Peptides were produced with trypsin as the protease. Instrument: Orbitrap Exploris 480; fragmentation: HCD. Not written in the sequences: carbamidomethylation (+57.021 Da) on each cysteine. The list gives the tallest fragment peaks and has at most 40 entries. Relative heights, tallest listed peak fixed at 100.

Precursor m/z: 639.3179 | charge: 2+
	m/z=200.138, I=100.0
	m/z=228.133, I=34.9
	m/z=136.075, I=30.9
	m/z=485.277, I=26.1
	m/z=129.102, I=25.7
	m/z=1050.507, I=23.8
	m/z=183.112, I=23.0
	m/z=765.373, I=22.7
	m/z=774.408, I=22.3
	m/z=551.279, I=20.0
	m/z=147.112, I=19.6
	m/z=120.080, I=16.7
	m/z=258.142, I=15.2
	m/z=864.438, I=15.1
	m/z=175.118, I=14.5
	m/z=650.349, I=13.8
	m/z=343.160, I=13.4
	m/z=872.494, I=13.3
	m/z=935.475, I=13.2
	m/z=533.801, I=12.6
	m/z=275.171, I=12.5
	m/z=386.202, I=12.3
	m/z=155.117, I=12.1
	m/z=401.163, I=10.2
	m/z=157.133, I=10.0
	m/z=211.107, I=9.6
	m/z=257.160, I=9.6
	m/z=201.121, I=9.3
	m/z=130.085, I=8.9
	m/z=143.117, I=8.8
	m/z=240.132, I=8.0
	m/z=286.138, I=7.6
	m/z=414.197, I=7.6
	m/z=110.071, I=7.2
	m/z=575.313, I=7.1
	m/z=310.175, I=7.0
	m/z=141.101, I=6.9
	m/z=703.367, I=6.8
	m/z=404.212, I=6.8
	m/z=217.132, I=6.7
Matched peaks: F immonium (120.080), y1-H2O (129.102), y1-NH3 (130.085), y1 (147.112), a2 (200.138), b2-NH3 (211.107), b2 (228.133), y2-H2O (257.160), y2-NH3 (258.142), y2 (275.171), int. DAV (286.138), b3 (343.160), y3-H2O (386.202), int. DAVD (401.163), y3 (404.212), b4 (414.197), y4 (551.279), y5 (650.349), y6 (765.373), y7 (864.438), y8 (935.475), y9 (1050.507)
Top hit: NLDAVDVFEQK - 99%
Modifications: none; Elemental formula: C56H88N14O20; Monoisotopic mass: 1276.6299 Da; Matched intensity: 64%; Bond coverage: 9 of 10; Observed mass: 1276.621 Da; Stretches of unproven order: N1-L2